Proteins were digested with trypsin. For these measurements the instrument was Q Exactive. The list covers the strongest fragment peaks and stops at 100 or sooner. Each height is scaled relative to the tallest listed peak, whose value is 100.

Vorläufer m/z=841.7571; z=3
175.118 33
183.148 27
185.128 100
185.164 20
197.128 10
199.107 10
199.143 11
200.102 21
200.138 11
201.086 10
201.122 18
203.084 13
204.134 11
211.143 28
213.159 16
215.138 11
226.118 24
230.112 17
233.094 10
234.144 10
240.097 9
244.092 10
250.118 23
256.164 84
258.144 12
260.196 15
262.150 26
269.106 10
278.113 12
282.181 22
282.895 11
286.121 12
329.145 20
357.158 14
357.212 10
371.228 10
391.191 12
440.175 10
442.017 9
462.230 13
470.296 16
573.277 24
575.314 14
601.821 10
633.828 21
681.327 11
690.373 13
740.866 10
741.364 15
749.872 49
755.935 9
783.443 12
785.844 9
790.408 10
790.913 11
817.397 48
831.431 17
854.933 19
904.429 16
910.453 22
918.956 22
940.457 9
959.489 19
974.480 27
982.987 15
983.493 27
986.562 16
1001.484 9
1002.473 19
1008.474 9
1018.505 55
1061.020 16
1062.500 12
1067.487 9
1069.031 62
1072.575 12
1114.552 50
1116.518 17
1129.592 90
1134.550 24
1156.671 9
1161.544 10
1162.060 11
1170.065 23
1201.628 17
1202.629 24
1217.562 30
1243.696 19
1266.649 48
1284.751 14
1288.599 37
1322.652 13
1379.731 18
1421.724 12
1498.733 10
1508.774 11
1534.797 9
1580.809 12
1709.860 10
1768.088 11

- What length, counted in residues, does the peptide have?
  Number of residues: 23.

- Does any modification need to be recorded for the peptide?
  No reportable modification.

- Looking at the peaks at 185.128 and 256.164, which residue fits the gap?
  They sit 71.036 apart, and that matches alanine (A) (residue mass 71.037).

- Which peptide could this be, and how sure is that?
  LAAMTAQQEAELHGLQQQLAESR (confidence 0.99)

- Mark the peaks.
  175.118 [y1], 185.128 [b2], 200.102 [int AQ], 201.086 [int EA], 203.084 [int AM], 233.094 [int MT], 256.164 [b3], 262.150 [y2], 329.145 [int QEA], 391.191 [y3], 462.230 [y4], 575.314 [y5], 633.828 [y11(2+)], 690.373 [y12(2+)], 790.408 [y14(2+)], 790.913 [y14(2+) 13C], 831.431 [y7], 854.933 [y15(2+)], 910.453 [y16-17(2+)], 918.956 [y16(2+)], 959.489 [y8], 974.480 [y17-17(2+)], 982.987 [y17(2+)], 983.493 [y17(2+) 13C], 1018.505 [y18(2+)], 1069.031 [y19(2+)], 1072.575 [y9], 1129.592 [y10], 1134.550 [y20(2+)], 1161.544 [y21-17(2+)], 1170.065 [y21(2+)], 1266.649 [y11], 1379.731 [y12], 1508.774 [y13]

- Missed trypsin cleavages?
  No, none.

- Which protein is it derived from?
  GRIP and coiled-coil domain-containing protein 1 (GCC1, A0A671UDI2), residues 209 to 231.